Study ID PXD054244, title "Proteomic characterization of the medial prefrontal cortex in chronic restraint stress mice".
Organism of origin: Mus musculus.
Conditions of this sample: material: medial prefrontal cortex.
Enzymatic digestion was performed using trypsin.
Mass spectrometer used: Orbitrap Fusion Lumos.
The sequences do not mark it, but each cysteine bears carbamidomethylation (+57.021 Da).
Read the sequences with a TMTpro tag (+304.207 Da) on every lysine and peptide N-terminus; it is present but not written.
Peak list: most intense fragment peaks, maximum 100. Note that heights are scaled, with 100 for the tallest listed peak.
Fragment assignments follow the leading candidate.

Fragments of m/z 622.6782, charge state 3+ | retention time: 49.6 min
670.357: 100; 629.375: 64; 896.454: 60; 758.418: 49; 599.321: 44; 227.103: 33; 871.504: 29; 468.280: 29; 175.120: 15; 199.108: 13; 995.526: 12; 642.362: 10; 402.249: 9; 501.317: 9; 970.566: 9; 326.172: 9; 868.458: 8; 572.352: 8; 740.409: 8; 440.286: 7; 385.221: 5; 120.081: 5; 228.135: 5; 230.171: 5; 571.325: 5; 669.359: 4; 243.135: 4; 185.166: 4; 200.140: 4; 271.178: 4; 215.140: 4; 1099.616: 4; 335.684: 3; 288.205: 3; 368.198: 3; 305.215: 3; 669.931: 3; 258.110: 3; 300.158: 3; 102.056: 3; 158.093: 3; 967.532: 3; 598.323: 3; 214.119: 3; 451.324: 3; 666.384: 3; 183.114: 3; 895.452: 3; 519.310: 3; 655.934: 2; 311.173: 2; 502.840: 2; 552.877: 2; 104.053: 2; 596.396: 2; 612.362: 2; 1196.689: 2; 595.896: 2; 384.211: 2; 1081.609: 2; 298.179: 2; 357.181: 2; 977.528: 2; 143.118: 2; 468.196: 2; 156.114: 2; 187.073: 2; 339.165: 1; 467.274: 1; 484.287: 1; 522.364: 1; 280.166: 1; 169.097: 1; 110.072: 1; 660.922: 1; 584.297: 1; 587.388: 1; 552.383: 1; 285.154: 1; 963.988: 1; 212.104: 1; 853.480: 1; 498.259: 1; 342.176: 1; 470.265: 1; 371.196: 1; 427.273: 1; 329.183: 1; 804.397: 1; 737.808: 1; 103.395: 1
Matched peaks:
102.056  Imm-E
104.053  Imm-M
158.093  y1-NH3
169.097  internal AP
175.120  y1
187.073  internal EG
199.108  internal PE-CO
200.140  internal NL-CO
214.119  internal VN
215.140  internal LE-CO
227.103  internal PE
228.135  internal NL
243.135  internal LE
258.110  internal EGA
271.178  y2-NH3
285.154  internal AVN
288.205  y2
300.158  internal LEG
305.215  cleaved tag
326.172  internal PEV
342.176  internal GAVN
357.181  internal EGAV
371.196  y7-NH3++
385.221  y3-NH3
402.249  y3
440.286  a1
468.280  b1
484.287  y4-NH3
501.317  y4
571.325  a2
572.352  y5
599.321  b2
629.375  y6
642.362  a3
670.357  b3
740.409  y7-H2O
758.418  y7
868.458  a5
871.504  y8
896.454  b5
967.532  a6
970.566  y9
995.526  b6
1081.609  y10-H2O
1099.616  y10
Top candidate: YMAPEVLEGAVNLR
Assignment confidence: high, 99%
Error: +4.6 ppm
Cleavages seen: 13 of 13